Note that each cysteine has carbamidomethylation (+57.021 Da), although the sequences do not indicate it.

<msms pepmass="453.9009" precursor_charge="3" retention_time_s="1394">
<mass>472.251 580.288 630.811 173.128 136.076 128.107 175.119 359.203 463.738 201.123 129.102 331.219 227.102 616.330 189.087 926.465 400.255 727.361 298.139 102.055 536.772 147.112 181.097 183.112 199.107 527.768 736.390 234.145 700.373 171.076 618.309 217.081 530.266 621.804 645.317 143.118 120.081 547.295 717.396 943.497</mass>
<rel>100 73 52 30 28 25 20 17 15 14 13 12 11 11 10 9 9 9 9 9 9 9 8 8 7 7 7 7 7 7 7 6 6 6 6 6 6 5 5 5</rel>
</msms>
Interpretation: VTSEPEAVSERR (99%)
PTMs: none
Precursor mass error: +1.4 ppm
Explained intensity: 75%
Bond coverage: 8 of 11
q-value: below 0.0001
Organism: Mus musculus
Measured neutral mass: 1358.681 Da
Stretches of unproven order: P5-E6, A7-V8, S9-E10
Matched peaks:
- y1, 175.119
- y2, 331.219
- y4, 547.295
- y6, 717.396
- y6++, 359.203
- y8, 943.497
- y8++, 472.251
- y9++, 536.772
- y10++, 580.288
- y11++, 630.811
- b2, 201.123
- y4-NH3, 530.266
- y6-NH3, 700.373
- y8-NH3, 926.465
- y8-NH3++, 463.738
- y9-H2O++, 527.768
- y11-H2O++, 621.804
- b2-H2O, 183.112
- a2, 173.128
- internal-TS-H2O, 171.076
- internal-TS, 189.087
- internal-EP-CO, 199.107
- internal-SE, 217.081
- internal-EP, 227.102
- internal-PEA, 298.139
- imm. E, 102.055

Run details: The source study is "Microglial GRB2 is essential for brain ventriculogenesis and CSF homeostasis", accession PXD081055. Origin (species): Mus musculus. The sample: material: whole brain; genotype: microglia-specific Grb2 knockout (Cx3cr1-Cre Grb2 fl/fl); health: hydrocephalus. Protein cleavage by trypsin. Run on Q Exactive Plus, fragmented with HCD.